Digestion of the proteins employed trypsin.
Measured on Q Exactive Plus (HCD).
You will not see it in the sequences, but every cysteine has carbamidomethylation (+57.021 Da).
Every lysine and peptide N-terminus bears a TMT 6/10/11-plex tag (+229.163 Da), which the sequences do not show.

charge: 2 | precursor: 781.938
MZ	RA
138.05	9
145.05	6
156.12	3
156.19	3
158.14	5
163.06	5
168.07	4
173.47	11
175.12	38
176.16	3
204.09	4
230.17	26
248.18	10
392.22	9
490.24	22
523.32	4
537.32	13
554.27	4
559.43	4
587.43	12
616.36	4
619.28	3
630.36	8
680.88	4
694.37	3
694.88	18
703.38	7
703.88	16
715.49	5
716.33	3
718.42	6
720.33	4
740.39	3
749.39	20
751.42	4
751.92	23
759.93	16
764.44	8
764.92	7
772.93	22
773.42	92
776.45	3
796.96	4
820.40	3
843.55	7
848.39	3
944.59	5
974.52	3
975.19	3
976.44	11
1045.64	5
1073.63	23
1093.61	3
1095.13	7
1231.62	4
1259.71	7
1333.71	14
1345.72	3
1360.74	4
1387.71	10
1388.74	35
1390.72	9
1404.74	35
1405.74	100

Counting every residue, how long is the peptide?
Peptide length = 8 residues.

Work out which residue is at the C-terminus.
It is arginine (R).

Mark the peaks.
{"y1 +R": 175.12, "y3 +WE": 490.24, "y4 +E": 619.28, "y5 +T": 720.33, "y6 +Q": 848.39, "y7 +Q": 976.44, "b1 +K": 587.43, "b2 +Q": 715.49, "b3 +Q": 843.55, "b4 +T": 944.59, "b5 +E": 1073.63, "b5^2": 537.32, "b6 +W": 1259.71, "b6^2": 630.36, "b7^2 +E": 694.88, "a1": 559.43, "a5": 1045.64, "p-H2O^2": 772.93, "p-NH3^2": 773.42, "whole tag": 230.17}

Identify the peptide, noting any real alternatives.
KQQTEWER
Certainty: 99%

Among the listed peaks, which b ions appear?
b1, b2, b3, b4, b5, b6 and b7.

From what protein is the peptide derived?
Putative mitochondrion protein (CTHT_0058180, G0SCR7, Chaetomium thermophilum), residues 100 to 107.